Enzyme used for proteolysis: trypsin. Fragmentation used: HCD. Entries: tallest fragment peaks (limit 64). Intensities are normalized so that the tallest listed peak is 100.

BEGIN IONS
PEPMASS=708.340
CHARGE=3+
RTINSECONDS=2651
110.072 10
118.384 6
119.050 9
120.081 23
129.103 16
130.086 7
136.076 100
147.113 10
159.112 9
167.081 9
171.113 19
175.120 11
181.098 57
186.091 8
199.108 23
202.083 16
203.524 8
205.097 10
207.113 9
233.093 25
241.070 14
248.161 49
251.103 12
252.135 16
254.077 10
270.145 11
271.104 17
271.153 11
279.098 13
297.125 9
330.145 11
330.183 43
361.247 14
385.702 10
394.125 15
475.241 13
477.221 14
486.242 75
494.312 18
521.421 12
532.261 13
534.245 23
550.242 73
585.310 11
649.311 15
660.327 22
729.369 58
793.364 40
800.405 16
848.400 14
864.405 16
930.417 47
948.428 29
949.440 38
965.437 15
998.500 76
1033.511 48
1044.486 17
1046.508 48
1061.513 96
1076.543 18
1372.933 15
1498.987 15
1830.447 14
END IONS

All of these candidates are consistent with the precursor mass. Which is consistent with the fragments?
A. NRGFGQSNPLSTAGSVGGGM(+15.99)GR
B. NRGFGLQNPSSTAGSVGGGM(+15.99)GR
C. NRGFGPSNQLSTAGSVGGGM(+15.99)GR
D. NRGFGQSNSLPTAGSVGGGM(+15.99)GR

D fits best. Matched b and y ion counts: 10 for A, 9 for B, 9 for C and 12 for D.

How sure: confident
Fragment annotation:
b(10)	1061.51
y(12)-CH4SO	998.50
y(6)-CH4SO	486.24
y(6)	550.24
y(9)-CH4SO	729.37
b(9)-H2O	930.42
y(9)	793.36
b(9)	948.43
F immonium	120.08
b(6)	660.33
b(10)-NH3	1044.49
y(10)-CH4SO	800.41
internal PTA-H2O	252.14
y(10)	864.41
y(11)	965.44
y(7)	649.31
b(5)	532.26
b(4)	475.24
y(7)-CH4SO	585.31
b(2)	271.15
internal PTA	270.15
y(1)	175.12